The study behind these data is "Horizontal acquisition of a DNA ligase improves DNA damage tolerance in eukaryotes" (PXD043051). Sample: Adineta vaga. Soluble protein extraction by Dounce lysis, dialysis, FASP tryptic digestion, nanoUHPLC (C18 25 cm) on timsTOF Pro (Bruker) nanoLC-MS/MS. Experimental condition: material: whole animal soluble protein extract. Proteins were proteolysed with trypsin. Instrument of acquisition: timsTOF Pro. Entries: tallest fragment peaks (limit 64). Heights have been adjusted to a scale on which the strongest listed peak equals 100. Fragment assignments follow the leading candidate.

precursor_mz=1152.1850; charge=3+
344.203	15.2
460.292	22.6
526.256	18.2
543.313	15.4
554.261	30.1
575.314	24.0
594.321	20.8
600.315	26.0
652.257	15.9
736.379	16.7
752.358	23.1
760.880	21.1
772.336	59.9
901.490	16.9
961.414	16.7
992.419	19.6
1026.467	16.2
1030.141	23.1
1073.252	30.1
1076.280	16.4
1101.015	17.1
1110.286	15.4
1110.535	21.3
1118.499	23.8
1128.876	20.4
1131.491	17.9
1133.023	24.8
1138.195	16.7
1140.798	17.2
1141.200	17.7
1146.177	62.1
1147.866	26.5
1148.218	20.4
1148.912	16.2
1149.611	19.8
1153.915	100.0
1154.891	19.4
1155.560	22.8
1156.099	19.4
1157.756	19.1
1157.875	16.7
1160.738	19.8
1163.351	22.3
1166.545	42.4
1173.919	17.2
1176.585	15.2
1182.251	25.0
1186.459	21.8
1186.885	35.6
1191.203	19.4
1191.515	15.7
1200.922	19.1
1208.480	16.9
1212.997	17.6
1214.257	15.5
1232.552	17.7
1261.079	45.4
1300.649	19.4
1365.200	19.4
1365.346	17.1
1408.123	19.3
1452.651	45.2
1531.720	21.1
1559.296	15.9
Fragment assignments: none
First choice: not identified